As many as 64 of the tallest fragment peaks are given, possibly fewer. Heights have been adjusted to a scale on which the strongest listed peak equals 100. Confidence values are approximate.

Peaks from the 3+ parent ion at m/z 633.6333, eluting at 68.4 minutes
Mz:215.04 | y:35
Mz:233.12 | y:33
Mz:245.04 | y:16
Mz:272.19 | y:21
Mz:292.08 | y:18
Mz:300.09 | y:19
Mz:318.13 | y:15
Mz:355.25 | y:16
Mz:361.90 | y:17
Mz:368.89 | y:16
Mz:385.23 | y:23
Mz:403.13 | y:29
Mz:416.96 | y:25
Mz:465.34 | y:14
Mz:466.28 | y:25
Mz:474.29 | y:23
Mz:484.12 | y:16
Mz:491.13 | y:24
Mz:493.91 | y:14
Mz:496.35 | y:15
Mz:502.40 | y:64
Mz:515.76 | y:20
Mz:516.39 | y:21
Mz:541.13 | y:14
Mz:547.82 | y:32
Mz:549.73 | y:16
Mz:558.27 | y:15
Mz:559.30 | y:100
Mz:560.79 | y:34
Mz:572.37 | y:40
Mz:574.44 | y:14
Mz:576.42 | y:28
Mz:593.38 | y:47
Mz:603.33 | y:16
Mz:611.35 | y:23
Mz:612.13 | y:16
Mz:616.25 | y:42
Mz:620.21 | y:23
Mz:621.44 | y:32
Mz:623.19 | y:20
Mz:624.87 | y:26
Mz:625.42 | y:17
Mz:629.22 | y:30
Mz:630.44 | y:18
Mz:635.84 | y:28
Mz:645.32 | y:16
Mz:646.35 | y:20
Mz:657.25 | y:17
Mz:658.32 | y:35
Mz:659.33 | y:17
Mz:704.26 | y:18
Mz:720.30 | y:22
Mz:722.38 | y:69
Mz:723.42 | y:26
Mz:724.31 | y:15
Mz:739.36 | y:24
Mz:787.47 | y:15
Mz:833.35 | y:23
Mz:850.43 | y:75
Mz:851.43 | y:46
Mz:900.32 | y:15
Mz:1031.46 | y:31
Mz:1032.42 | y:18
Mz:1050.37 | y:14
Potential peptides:
- M[+15.9949]PSAVGYQPTLSTEMGTL	90%
Theoretical neutral mass: 1897.8802 Da
Error: -1.1 ppm
Explained intensity: 39%
Protein match: ATP synthase subunit beta, chloroplastic (atpB, P19366)
Neutral mass: 1897.878 Da
Peptide ends: one end was not made by the enzyme
Order not shown by the fragments: M1-P2, S3-A4, P9-T10, L11-S12, T13-G16, T17-L18
Assigned peaks: 233.12 [y2], 851.43 [y8], 245.04 [b2], 403.13 [b4], 502.40 [b5], 559.30 [b6], 722.38 [b7], 850.43 [b8], 624.87 [b12++], 272.19 [y3-H2O], 385.23 [b4-H2O], 465.34 [b9-H2O++], 515.76 [b10-H2O++], 572.37 [b11-H2O++], 474.29 [b9++ or a5], 833.35 [b8-NH3 or y8-H2O], 723.42 [b7 13C]

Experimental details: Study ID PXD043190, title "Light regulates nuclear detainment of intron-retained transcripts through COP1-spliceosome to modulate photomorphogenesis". Source organism: Arabidopsis thaliana. Sample details: genotype: DCS5 overexpression (YFP tag); treatment: immunoprecipitation bait DCS5 (YFP tag). Cleavage enzyme: trypsin. Note that the data were acquired on Orbitrap Fusion with HCD fragmentation. The fragment scans are low resolution (about ±0.5 m/z).